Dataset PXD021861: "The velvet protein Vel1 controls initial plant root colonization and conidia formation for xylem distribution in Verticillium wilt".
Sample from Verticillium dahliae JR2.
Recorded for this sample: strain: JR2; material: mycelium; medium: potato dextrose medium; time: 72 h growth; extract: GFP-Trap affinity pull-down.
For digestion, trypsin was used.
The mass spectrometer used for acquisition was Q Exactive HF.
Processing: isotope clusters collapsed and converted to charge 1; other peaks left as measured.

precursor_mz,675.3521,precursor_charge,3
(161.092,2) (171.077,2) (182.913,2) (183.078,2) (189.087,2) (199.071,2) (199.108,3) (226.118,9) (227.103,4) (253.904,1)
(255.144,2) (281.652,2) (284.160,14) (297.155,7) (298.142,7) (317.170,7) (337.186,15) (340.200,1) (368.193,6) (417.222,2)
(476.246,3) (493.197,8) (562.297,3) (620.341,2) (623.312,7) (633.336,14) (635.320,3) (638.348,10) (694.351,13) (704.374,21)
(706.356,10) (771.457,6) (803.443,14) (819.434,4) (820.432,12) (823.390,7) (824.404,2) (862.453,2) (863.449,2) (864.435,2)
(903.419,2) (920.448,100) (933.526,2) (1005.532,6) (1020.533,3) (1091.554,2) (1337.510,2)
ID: TSLPPAAPQAAVPEAFSNQK (confidence 0.90)
Mods: none; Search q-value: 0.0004; Observed mass: 2023.034 Da; Order not shown by the fragments: T1-S2, L3-A7, P8-Q9, S17-K20
Peaks accounted for:
920.448	y8
337.186	internal PPAA
284.160	b3-H2O
694.351	y6
638.348	b7
226.118	internal PQ
623.312	y5
823.390	y7
297.155	internal APQ
1005.532	b11
368.193	internal AAPQ
227.103	internal PE
476.246	y4
562.297	internal PPAAPQ
199.108	internal PE-CO
863.449	b9
620.341	b7-H2O
189.087	b2
903.419	y8-NH3
171.077	b2-H2O
161.092	a2